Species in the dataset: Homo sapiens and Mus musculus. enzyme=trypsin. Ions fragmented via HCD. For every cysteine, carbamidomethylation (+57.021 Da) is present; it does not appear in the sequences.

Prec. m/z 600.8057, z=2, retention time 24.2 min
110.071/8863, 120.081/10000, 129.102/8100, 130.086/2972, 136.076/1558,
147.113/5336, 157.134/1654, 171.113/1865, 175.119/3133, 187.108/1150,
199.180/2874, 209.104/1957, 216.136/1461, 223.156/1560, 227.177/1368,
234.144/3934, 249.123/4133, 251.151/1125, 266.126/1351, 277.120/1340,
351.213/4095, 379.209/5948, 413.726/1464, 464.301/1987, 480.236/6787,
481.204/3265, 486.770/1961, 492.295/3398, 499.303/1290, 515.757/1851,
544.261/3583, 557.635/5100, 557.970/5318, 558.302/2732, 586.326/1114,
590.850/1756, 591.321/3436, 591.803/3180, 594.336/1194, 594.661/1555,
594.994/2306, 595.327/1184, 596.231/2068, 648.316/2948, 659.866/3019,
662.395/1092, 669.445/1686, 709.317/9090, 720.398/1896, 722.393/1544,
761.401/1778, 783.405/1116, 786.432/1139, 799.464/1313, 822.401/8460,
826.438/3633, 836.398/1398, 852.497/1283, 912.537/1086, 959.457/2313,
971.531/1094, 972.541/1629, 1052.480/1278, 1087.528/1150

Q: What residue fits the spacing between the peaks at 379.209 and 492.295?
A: Peak-to-peak difference 113.086; matches leucine or isoleucine (L/I), residue mass 113.084.

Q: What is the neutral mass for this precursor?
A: Mass (neutral) 1199.597 Da, computed as (m/z − 1.00728) × 2.

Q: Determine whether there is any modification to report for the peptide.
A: Negative.

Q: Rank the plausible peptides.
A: LGAHILDSCSK
Est. probability: 99%

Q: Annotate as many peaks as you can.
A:
ion	m/z
y6	709.32
Imm-H	110.07
y7	822.40
y1-18	129.10
y8^2	480.24
b4	379.21
y1	147.11
a4	351.21
y2	234.14
y10^2	544.26
b5	492.30
y4	481.20
parent-18^2	591.80
y1-17	130.09
IL-28 internal	199.18
y8	959.46
y5	596.23
AH internal	209.10
b7	720.40
b2	171.11
y9^2	515.76
HI-28 internal	223.16
y2-18	216.14
IL internal	227.18
GAH internal	266.13
y10	1087.53
HI internal	251.15

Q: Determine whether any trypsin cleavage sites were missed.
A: It has none.

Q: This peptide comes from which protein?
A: Metabotropic glutamate receptor 2 (GRM2, Q14416, Homo sapiens), residues 84 to 94; number of other genes with the same peptide: 1.

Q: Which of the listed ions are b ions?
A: b2, b4, b5 and b7.